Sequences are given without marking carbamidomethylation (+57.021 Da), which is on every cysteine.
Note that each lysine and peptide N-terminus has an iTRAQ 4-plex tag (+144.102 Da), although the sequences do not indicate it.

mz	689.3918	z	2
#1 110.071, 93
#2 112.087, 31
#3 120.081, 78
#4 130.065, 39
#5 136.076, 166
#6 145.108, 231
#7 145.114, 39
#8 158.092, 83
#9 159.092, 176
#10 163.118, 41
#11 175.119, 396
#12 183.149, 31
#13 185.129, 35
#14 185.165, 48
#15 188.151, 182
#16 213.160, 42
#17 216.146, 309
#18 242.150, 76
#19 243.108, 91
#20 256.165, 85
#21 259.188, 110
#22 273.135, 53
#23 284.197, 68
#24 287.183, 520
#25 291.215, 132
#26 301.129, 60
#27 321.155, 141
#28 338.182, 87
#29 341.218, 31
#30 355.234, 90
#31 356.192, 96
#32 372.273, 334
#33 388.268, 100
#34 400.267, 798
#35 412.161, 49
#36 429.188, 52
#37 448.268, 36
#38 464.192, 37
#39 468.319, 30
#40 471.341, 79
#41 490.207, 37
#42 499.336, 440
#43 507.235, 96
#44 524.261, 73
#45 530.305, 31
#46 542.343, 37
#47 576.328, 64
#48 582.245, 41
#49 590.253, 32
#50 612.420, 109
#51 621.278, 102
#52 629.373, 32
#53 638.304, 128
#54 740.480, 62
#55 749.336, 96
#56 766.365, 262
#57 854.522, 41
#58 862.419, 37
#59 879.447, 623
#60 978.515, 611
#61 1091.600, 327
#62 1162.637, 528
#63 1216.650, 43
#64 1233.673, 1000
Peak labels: 175.119 is y1 +R, 338.182 is y2 +Y, 524.261 is y3 +W, 638.304 is y4 +N, 766.365 is y5 +Q, 879.447 is y6 +I, 978.515 is y7 +V, 1091.600 is y8 +L, 1162.637 is y9 +A, 216.146 is b1 +A, 287.183 is b2 +A, 400.267 is b3 +L, 499.336 is b4 +V, 612.420 is b5 +I, 740.480 is b6 +Q, 854.522 is b7 +N, 158.092 is y1-NH3, 321.155 is y2-NH3, 507.235 is y3-NH3, 621.278 is y4-NH3, 749.336 is y5-NH3, 862.419 is y6-NH3, 188.151 is a1, 259.188 is a2, 372.273 is a3, 471.341 is a4, 185.129 is int(AL), 185.165 is int(LV-CO), 213.160 is int(LV), 242.150 is int(IQ), 243.108 is int(QN), 273.135 is int(NW-CO), 284.197 is int(ALV), 301.129 is int(NW), 341.218 is int(VIQ), 356.192 is int(IQN), 429.188 is int(QNW), 464.192 is int(NWY), 112.087 is Imm-R-NH3, 136.076 is Imm-Y, 159.092 is Imm-W, 145.108 is whole tag
Putative peptide: AALVIQNWYR, 99%
Monoisotopic mass: 1376.7687 Da
Precursor error: +0.3 ppm
Bond coverage: 9 of 9
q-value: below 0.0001
Protein: Serine/threonine-protein phosphatase with EF-hands 1 (Ppef1, O35655)
Protein's organism: Mus musculus
Precursor neutral mass: 1376.769 Da
Order not shown by the fragments: none

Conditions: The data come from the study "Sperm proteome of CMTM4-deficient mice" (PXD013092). The biological source of the sample is Mus musculus. Sample details: material: sperm; itraq mix: Cmtm4 knockout and wild type. Enzyme: trypsin. Source instrument: Q Exactive.